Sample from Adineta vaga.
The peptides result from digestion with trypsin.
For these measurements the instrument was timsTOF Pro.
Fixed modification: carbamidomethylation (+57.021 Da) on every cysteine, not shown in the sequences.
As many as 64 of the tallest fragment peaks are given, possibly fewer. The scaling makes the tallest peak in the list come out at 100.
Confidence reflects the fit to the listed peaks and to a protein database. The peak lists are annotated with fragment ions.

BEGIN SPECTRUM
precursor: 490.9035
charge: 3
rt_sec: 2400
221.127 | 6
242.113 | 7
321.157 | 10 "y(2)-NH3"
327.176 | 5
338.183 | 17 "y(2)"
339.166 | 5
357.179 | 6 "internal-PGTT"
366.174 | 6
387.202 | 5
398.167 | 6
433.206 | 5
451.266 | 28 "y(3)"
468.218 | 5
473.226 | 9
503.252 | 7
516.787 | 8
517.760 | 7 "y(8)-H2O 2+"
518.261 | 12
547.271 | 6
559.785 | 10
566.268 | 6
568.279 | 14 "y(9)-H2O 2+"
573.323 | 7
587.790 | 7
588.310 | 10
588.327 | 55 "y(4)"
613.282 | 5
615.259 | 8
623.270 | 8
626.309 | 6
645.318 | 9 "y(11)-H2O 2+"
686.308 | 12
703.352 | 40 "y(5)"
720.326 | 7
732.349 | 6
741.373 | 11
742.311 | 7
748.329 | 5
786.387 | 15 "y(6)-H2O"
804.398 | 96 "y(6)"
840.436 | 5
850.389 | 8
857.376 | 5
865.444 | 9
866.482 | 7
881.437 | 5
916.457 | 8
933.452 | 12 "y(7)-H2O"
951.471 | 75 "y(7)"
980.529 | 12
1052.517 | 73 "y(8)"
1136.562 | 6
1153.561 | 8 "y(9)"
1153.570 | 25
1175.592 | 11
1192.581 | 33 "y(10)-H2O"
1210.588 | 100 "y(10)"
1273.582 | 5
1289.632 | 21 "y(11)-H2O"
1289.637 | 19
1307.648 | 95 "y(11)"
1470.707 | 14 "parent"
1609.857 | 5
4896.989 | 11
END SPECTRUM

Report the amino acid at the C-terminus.
R, that is, arginine.

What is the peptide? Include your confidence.
YPGTTFTDHIYR (0.99)

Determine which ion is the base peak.
Ion y(10) is the peak at m/z 1210.588: the last 10 residues (GTTFTDHIYR), charge 1+.

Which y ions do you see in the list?
y2, y3, y4, y5, y6, y7, y8, y9, y10 and y11.

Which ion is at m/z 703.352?
Ion: y(5). m/z: 703.352. Corresponds to the last 5 residues (DHIYR), charge 1+.

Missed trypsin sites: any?
There are none.